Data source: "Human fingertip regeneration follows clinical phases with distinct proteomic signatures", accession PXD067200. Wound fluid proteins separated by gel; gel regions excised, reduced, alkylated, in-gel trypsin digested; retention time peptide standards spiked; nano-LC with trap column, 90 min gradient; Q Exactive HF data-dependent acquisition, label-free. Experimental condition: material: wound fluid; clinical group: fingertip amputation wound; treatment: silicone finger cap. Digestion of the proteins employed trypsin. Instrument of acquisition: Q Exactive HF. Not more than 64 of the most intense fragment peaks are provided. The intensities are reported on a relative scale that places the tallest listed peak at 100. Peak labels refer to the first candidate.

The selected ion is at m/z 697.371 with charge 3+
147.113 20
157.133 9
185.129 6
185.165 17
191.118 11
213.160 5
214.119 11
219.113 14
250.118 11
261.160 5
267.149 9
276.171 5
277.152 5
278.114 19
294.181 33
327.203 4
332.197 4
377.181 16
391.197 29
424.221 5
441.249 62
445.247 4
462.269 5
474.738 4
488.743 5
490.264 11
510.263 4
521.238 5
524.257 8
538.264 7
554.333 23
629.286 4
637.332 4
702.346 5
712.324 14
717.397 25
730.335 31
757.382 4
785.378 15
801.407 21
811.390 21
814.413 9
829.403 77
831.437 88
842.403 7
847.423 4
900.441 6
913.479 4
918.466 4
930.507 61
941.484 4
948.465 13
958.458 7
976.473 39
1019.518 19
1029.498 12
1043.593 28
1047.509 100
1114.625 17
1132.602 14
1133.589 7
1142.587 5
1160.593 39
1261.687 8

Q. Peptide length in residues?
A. Peptide length = 17 residues.

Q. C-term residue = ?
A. Lysine, symbol K.

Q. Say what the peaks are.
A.
147.113	y1
294.181	y2
441.249	y3
554.333	y4
717.397	y5
831.437	y6
930.507	y7
1043.593	y8
1114.625	y9
1261.687	y10
629.286	b5
730.335	b6
829.403	b7
976.473	b8
488.743	b8++
1047.509	b9
524.257	b9++
1160.593	b10
276.171	y2-H2O
277.152	y2-NH3
424.221	y3-NH3
814.413	y6-NH3
913.479	y7-NH3
712.324	b6-H2O
811.390	b7-H2O
958.458	b8-H2O
1029.498	b9-H2O
1142.587	b10-H2O
801.407	a7
1019.518	a9
1132.602	a10
157.133	int. AL-CO
185.129	int. AL
185.165	int. LV-CO
191.118	int. FA-CO
213.160	int. LV
214.119	int. VN
219.113	int. FA
250.118	int. NY-CO
261.160	int. IF
278.114	int. NY
327.203	int. LVN
332.197	int. FAL
377.181	int. VNY
391.197	int. NYI
490.264	int. LVNY
538.264	int. NYIF

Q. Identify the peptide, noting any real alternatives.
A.
#1 ELDRDTVFALVNYIFFK - confident, 99%

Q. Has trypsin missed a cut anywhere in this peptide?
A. The missed-cleavage count is 1, with no cut after R4.

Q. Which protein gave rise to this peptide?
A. Alpha-1-antitrypsin (SERPINA1, P01009), residues 199 to 215.